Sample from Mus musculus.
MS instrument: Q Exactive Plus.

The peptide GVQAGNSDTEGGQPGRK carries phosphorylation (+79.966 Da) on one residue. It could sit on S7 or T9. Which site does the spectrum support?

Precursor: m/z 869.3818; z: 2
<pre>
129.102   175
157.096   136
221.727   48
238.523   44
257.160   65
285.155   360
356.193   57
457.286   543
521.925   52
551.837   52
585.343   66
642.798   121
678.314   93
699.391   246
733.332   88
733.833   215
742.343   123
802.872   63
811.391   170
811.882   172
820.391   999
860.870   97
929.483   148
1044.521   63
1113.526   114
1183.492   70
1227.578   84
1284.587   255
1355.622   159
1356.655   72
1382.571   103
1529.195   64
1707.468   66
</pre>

Fits S7, not T9: y9 at 929.483 and y10 at 1044.521. The modified residue is S7: GVQAGNS(+79.97)DTEGGQPGRK.

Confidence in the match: almost certain
Fragment ions:
457.286	y4
585.343	y5 +Q
699.391	y7 +GG
929.483	y9 +TE
1044.521	y10 +D
1382.571	y13 +GNS(+79.97)
157.096	b2 +GV
285.155	b3 +Q
356.193	b4 +A
811.391	y8-NH3
1113.526	y11-H3PO4
1227.578	y12-H3PO4
1284.587	y13-H3PO4
642.798	y13-H3PO4^2
1355.622	y14-H3PO4
678.314	y14-H3PO4^2
742.343	y15-H3PO4^2
1183.492	b13-H3PO4
129.102	a2
257.160	a3
820.391	precursor-H3PO4^2
860.870	precursor-NH3^2